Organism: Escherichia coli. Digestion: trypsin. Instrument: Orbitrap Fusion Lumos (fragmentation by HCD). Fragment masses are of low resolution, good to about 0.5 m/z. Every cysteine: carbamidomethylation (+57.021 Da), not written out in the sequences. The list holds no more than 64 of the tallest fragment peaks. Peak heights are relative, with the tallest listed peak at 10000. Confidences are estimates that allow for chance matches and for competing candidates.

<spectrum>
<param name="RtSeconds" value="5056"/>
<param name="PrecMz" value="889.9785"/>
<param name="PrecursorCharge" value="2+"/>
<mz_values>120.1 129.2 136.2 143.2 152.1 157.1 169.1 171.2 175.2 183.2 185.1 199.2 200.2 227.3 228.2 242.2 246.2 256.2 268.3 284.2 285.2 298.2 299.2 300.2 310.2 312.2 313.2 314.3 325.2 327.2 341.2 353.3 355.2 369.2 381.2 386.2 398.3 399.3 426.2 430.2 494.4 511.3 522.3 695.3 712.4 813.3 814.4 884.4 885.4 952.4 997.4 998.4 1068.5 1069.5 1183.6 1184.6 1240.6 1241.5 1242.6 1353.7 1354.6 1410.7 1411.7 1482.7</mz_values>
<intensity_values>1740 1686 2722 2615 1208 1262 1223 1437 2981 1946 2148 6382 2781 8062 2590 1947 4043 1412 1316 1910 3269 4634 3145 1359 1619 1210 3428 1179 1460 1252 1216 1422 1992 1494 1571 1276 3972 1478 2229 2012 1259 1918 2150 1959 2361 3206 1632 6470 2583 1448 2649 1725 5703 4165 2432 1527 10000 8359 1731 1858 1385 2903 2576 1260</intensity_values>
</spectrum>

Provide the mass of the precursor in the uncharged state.
1777.942 Da = 2 × (m/z − 1.00728).

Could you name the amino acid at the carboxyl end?
R, arginine.

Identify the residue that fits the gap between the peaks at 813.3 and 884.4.
The spacing of 71.1 matches alanine (A), whose residue mass is 71.0.

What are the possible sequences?
#1 LLAAGIGDALATW(kyn)FEAR (confidence 90%)

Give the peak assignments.
1240.6 → y11
1241.5 → y11 isotope
227.3 → b2
884.4 → y7
199.2 → a2
1068.5 → y9
298.2 → b3
1069.5 → y9 isotope
246.2 → y2
398.3 → a5
813.3 → y6
175.2 → y1
1410.7 → y13
997.4 → y8
885.4 → y7 isotope
1411.7 → y13 isotope
1183.6 → y10
712.4 → y5
426.2 → b5
522.3 → y4
695.3 → y5-NH3
511.3 → a6
1353.7 → y12
120.1 → immonium F
998.4 → y8 isotope
814.4 → y6 isotope
1184.6 → y10 isotope
369.2 → b4
1354.6 → y12 isotope
157.1 → y1-H2O
341.2 → a4